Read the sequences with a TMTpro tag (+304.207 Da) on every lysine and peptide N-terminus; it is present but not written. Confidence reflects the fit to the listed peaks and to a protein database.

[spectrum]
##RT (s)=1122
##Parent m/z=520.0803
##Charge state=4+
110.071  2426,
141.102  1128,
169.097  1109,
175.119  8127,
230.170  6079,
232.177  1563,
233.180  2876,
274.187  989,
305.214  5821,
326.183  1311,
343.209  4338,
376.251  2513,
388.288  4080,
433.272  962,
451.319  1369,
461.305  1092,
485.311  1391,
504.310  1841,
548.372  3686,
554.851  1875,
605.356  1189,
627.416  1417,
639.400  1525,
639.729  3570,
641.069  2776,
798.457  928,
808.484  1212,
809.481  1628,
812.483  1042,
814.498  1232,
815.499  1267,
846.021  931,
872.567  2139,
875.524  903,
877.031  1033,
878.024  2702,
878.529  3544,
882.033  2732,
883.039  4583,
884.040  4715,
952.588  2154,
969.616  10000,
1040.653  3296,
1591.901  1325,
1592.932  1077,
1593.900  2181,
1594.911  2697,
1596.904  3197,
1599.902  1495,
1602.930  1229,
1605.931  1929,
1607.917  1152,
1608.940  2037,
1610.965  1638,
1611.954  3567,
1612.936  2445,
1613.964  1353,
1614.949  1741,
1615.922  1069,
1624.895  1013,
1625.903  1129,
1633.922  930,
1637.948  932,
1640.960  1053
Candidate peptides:
- AQTKAPPKPAR - high
Chemical formula: C75[13C]21H164N20[15N]6O23; Explained intensity: 32%; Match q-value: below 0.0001; Protein: Nucleolar and coiled-body phosphoprotein 1 (NOLC1, Q14978); Precursor neutral mass: 2076.292 Da; Order not shown by the fragments: P7-K8, P9-A10
Assigned peaks: {"y6": 969.616, "y1": 175.119, "tag ion": 305.214, "y3": 343.209, "y7": 1040.653, "b1": 376.251, "y6-NH3": 952.588, "y5": 872.567, "b5++": 554.851, "b2": 504.310, "internal-PPK": 627.416, "y6++": 485.311, "y3-NH3": 326.183, "b3": 605.356}

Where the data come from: Taxonomy: Homo sapiens. Sample details: strain: LNCaP; material: nuclear lysate. Proteins were digested with trypsin. MS instrument: Orbitrap Exploris 480 | fragmentation: HCD.